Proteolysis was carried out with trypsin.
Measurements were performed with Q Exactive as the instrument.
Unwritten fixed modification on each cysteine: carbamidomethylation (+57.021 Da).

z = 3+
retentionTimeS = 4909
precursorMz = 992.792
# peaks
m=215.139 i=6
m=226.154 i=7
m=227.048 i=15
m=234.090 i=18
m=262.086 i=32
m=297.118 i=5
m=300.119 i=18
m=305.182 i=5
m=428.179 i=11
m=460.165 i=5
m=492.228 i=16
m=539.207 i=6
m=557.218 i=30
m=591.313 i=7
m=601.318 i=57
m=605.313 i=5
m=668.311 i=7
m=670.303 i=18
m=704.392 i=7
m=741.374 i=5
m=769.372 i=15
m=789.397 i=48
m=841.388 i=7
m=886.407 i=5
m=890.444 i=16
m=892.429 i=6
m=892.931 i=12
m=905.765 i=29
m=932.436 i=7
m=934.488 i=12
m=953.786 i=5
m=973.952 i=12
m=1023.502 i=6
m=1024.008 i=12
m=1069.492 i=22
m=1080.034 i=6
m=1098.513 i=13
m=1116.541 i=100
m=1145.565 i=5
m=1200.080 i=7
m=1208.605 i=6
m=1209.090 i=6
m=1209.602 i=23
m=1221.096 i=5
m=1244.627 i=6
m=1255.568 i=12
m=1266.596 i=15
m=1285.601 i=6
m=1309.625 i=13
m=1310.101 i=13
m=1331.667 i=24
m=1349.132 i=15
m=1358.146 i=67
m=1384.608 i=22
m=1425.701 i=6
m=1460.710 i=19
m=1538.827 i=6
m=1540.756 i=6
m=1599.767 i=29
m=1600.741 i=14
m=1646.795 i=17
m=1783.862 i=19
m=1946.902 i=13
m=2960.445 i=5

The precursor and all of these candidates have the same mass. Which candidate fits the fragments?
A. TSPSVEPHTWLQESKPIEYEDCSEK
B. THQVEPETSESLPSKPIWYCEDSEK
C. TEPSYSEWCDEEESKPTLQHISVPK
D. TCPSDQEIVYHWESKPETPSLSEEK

D, that is, TCPSDQEIVYHWESKPETPSLSEEK. The number of matched b and y ions is 1 for A, 1 for B, 1 for C and 19 for D.

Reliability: very strong
Ion assignments:
y4 492.228
y5 605.313
y7 789.397
y8 890.444
y10 1116.541
y11 1244.627
y12 1331.667
y13 1460.710
y14 1646.795
y15 1783.862
y15 2+ 892.429
y16 1946.902
y16 2+ 973.952
y17 2+ 1023.502
y18 2+ 1080.034
y20 2+ 1208.605
y22 2+ 1309.625
y23 2+ 1358.146
y23 3+ 905.765
b2 262.086
y10-H2O 1098.513
y20-NH3 2+ 1200.080
y23-H2O 2+ 1349.132
a2 234.090
internal KP 226.154
internal PSD 300.119
internal PSDQ 428.179
internal SDQE 460.165
internal PSDQE 557.218
internal PSDQEI 670.303
y15 2+ isotope 892.931
y17 2+ isotope 1024.008